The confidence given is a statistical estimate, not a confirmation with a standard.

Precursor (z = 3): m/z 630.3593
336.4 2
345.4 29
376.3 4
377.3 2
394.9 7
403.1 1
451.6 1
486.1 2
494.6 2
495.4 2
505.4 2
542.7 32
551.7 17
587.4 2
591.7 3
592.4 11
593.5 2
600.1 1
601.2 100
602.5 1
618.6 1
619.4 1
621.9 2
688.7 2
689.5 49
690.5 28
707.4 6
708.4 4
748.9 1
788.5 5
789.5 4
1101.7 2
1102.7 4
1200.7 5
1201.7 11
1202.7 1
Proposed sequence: [TMT6plex]-FLGC[Carbamidomethyl]PPSIVPSEK[TMT6plex] (0.99)
Molecular formula: C81[13C]8H143N17[15N]2O23S | Mass error: +1.4 ppm | Share of listed intensity explained: 77% | Cleavages seen: 6 of 12 | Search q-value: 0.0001 | Protein match: Zinc finger BED domain-containing protein 4 (ZBED4, O75132) | Measured neutral mass: 1888.056 Da | Order not shown by the fragments: F1-C4, P5-I8
Matched peaks: 376.3 is y1, 505.4 is y2, 592.4 is y3, 689.5 is y4, 345.4 is y4(2+), 788.5 is y5, 394.9 is y5(2+), 707.4 is b4, 1101.7 is b8, 551.7 is b8(2+), 1200.7 is b9, 601.2 is b9(2+), 593.5 is y3 M+1, 690.5 is y4 M+1

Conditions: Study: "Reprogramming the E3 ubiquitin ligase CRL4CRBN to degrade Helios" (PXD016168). Sample organism: Homo sapiens. Peptides were generated by digestion with trypsin. Fragmentation by CID; spectra measured on Orbitrap Fusion Lumos. Fragment masses are of low resolution, good to about 0.5 m/z.